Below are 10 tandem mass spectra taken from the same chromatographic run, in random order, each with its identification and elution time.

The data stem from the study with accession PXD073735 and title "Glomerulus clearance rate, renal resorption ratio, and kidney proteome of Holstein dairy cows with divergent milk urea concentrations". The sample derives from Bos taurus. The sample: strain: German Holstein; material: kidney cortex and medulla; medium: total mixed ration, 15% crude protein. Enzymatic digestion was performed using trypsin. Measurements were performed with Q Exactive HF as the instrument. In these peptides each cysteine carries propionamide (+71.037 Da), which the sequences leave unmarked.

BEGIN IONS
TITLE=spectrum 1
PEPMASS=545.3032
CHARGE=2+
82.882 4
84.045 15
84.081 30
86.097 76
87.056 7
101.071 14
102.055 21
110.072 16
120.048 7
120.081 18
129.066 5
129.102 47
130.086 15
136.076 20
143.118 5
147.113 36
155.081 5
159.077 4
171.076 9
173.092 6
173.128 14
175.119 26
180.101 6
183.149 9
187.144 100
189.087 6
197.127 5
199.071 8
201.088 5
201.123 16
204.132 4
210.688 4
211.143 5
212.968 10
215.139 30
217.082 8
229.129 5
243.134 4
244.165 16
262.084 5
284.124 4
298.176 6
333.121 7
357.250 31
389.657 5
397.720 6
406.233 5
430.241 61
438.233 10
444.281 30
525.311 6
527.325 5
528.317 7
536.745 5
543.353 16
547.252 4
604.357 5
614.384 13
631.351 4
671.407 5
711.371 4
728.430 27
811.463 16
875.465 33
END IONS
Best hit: TLM(ox)NAVSPLK, 0.99
Labelled peaks:
  147.113 y1
  357.250 y3
  444.281 y4
  543.353 y5
  614.384 y6
  728.430 y7
  875.465 y8
  438.233 y8^2+
  215.139 b2
  547.252 b5
  129.102 y1-18
  130.086 y1-17
  811.463 y8-64
  197.127 b2-18
  298.176 b3-64
  187.144 a2
  183.149 internal-PL-28
  211.143 internal-PL
  262.084 internal-M(ox)N
  333.121 internal-M(ox)NA
  84.081 immonium K-17
  86.097 immonium L/I
  87.056 immonium N
RT: 34.4 min

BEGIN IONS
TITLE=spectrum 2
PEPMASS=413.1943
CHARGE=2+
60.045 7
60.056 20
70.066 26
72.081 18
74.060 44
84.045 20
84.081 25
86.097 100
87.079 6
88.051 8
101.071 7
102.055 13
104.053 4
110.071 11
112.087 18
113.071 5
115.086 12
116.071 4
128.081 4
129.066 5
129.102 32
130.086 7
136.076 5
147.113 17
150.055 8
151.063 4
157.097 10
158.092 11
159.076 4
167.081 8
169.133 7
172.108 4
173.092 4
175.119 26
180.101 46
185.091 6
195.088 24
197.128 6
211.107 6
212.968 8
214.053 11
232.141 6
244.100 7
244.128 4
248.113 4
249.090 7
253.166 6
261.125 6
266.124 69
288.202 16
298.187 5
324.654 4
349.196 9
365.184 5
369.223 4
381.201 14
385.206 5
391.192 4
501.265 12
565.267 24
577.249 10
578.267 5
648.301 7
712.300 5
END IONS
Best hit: LM(ox)AEAM(ox)K, 0.85; else IM(ox)EMSAK, 0.10
More than one peptide fits the precursor and some of the fragments.
Labelled peaks (best match):
  147.113 y1
  365.184 y3
  565.267 y5
  712.300 y6
  261.125 b2
  129.102 y1-18
  130.086 y1-17
  501.265 y5-64
  648.301 y6-64
  197.128 b2-64
  84.045 immonium E-18
  84.081 immonium K-17
  86.097 immonium L/I
  102.055 immonium E
  104.053 immonium M
RT: 9.7 min

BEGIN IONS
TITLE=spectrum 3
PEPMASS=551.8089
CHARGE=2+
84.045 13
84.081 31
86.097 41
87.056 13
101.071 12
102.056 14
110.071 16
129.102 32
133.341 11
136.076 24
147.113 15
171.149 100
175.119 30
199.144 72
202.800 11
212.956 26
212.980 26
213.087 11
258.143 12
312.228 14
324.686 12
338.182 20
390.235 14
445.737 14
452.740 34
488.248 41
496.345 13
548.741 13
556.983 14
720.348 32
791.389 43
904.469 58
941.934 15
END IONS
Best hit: VVLASQDKDK, 0.99
Labelled peaks:
  147.113 y1
  390.235 y3
  720.348 y6
  791.389 y7
  904.469 y8
  452.740 y8^2+
  199.144 b2
  312.228 b3
  129.102 y1-18
  171.149 a2
  84.045 immonium Q-17
  84.081 immonium K-17
  86.097 immonium L/I
  101.071 immonium Q
RT: 13.0 min

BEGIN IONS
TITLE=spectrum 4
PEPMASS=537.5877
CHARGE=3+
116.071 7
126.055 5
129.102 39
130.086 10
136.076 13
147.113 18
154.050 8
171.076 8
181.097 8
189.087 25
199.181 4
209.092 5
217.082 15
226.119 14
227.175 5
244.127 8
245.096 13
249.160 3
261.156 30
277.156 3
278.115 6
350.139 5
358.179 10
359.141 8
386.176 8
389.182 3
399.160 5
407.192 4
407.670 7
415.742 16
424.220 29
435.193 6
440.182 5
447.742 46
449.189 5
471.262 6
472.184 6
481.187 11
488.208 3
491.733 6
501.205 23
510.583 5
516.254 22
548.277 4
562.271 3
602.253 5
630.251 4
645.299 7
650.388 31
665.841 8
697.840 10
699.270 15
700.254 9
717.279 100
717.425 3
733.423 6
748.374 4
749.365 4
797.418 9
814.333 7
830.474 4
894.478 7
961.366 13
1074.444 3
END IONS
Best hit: SEDRNDPM(ox)LLYNK, 0.99
Labelled peaks:
  147.113 y1
  261.156 y2
  424.220 y3
  650.388 y5
  797.418 y6
  894.478 y7
  447.742 y7^2+
  562.271 y9^2+
  697.840 y11^2+
  217.082 b2
  488.208 b4
  602.253 b5
  717.279 b6
  359.141 b6^2+
  814.333 b7
  407.670 b7^2+
  961.366 b8
  481.187 b8^2+
  1074.444 b9
  129.102 y1-18
  130.086 y1-17
  244.127 y2-17
  407.192 y3-17
  733.423 y6-64
  830.474 y7-64
  415.742 y7-64^2+
  665.841 y11-64^2+
  699.270 b6-18
  700.254 b6-17
  350.139 b6-18^2+
  399.160 b7-17^2+
  472.184 b8-18^2+
  189.087 a2
  516.254 prec-64^3+
  199.181 internal-LL-28
  227.175 internal-LL
  245.096 internal-PM(ox)
  249.160 internal-LY-28
  277.156 internal-LY
  278.115 internal-YN
  358.179 internal-PM(ox)L
  386.176 internal-DRN
  471.262 internal-PM(ox)LL
  501.205 internal-DRND
  748.374 internal-PM(ox)LLYN
  136.076 immonium Y
RT: 32.2 min

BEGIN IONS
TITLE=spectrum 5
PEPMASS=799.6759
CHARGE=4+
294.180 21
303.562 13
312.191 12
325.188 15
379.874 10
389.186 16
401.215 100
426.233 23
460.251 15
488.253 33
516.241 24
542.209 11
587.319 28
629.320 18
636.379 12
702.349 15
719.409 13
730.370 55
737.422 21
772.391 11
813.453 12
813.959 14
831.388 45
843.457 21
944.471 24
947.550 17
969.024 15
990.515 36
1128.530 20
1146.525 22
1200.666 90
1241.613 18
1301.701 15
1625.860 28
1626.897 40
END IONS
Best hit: M(ox)IQVVDEIDSIPTLPNLTPLFITIDPER, 0.99
Labelled peaks:
  401.215 y3
  516.241 y4
  629.320 y5
  730.370 y6
  843.457 y7
  990.515 y8
  1200.666 y10
  1301.701 y11
  1625.860 y14
  813.453 y14^2+
  969.024 y17^2+
  389.186 b3
  488.253 b4
  587.319 b5
  702.349 b6
  831.388 b7
  944.471 b8
  1146.525 b10
  325.188 b3-64
  1128.530 b10-18
  1241.613 b11-18
  294.180 internal-IPT-18
  312.191 internal-IPT
  426.233 internal-TLPN
  813.959 y14^2+ M+1
RT: 86.0 min

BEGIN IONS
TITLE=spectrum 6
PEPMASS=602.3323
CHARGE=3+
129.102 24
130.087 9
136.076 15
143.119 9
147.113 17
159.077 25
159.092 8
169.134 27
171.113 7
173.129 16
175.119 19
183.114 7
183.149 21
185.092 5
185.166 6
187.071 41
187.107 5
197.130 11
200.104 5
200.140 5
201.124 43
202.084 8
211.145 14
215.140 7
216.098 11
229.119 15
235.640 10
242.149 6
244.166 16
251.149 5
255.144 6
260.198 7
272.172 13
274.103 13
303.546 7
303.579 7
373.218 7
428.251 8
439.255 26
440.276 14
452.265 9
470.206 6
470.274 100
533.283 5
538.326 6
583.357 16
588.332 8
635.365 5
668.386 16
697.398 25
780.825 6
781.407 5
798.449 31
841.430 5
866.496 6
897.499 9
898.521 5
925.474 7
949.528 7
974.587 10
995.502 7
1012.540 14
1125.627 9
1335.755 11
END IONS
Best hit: DASPVPLLDVTNLPTPR, 0.99
Labelled peaks:
  175.119 y1
  272.172 y2
  373.218 y3
  470.274 y4
  235.640 y4^2+
  583.357 y5
  697.398 y6
  798.449 y7
  1012.540 y9
  1125.627 y10
  1335.755 y12
  668.386 y12^2+
  187.071 b2
  274.103 b3
  255.144 y2-17
  452.265 y4-18
  159.077 a2
  169.134 internal-PV-28
  173.129 internal-VT-28
  183.114 internal-VT-18
  183.149 internal-PL-28
  185.092 internal-SP
  197.130 internal-PV
  201.124 internal-VT
  211.145 internal-PL
  216.098 internal-TN
  229.119 internal-LD
  428.251 internal-VTNL
  439.255 internal-PLLD
  538.326 internal-PLLDV
RT: 80.6 min

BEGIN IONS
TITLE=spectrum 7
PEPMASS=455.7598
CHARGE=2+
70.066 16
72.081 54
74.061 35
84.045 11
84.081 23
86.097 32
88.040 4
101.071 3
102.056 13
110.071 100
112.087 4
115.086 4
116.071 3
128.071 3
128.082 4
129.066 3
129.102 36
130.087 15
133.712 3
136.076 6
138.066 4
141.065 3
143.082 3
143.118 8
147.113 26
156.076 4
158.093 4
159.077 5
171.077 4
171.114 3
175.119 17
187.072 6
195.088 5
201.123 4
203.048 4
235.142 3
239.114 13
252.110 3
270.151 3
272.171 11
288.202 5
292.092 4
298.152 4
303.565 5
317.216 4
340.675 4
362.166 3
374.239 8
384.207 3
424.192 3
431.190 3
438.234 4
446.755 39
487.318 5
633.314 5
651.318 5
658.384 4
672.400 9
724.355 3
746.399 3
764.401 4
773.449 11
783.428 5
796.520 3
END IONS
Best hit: HTGQIGGLK, 0.99
Labelled peaks:
  147.113 y1
  317.216 y3
  374.239 y4
  487.318 y5
  672.400 y7
  773.449 y8
  239.114 b2
  424.192 b4
  651.318 b7
  764.401 b8
  129.102 y1-18
  130.087 y1-17
  633.314 b7-18
  746.399 b8-18
  446.755 prec-18^2+
  141.065 internal-TG-18
  143.118 internal-IG-28
  159.077 internal-TG
  171.114 internal-IG
  74.061 immonium T
  84.045 immonium Q-17
  84.081 immonium K-17
  86.097 immonium L/I
  101.071 immonium Q
  110.071 immonium H
RT: 13.5 min

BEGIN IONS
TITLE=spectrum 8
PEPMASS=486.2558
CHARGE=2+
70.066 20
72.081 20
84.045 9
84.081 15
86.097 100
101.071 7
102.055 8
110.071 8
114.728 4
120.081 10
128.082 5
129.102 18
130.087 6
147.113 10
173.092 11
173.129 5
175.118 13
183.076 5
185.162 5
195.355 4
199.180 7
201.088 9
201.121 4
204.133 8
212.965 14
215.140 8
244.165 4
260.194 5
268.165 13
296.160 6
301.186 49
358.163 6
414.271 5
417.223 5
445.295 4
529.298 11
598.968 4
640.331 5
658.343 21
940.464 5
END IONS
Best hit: EAIEDLPGK, 0.99
Labelled peaks:
  147.113 y1
  204.133 y2
  301.186 y3
  414.271 y4
  529.298 y5
  658.343 y6
  201.088 b2
  129.102 y1-18
  130.087 y1-17
  640.331 y6-18
  183.076 b2-18
  296.160 b3-18
  102.055 a1
  173.092 a2
  268.165 internal-LPG
  358.163 internal-IED
  70.066 immonium P
  84.045 immonium E-18
  84.081 immonium K-17
  86.097 immonium L/I
RT: 34.2 min

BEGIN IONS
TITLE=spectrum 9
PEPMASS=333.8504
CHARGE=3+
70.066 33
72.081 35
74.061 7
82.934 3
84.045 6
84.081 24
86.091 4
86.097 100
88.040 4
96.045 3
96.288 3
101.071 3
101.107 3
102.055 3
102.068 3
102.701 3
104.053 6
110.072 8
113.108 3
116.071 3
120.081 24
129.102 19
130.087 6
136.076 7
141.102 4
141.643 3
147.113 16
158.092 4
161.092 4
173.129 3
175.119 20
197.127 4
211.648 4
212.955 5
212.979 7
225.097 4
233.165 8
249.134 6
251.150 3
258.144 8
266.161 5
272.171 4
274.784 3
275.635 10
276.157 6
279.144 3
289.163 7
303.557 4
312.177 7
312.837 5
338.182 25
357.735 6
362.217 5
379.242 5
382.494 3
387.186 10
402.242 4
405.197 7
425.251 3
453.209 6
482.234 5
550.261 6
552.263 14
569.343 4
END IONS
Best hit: KHLAPDYR, 0.99
Labelled peaks:
  175.119 y1
  338.182 y2
  453.209 y3
  550.261 y4
  275.635 y4^2+
  266.161 b2
  379.242 b3
  158.092 y1-17
  249.134 b2-17
  362.217 b3-17
  101.107 a1
  251.150 internal-HL
  70.066 immonium P
  84.081 immonium K-17
  86.097 immonium L/I
  88.040 immonium D
  110.072 immonium H
  136.076 immonium Y
RT: 23.0 min

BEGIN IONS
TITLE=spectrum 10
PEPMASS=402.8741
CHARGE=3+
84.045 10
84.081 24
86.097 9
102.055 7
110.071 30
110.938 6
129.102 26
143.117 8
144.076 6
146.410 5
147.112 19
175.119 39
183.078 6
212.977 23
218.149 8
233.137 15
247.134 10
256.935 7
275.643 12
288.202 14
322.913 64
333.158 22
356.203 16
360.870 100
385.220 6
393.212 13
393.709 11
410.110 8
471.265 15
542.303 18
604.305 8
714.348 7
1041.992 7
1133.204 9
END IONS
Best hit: RAQHGDAGPAAR, 0.99
Labelled peaks:
  175.119 y1
  471.265 y5
  542.303 y6
  714.348 y8
  356.203 b3
  247.134 b4^2+
  275.643 b5^2+
  333.158 b6^2+
  84.045 immonium Q-17
  110.071 immonium H
RT: 8.0 min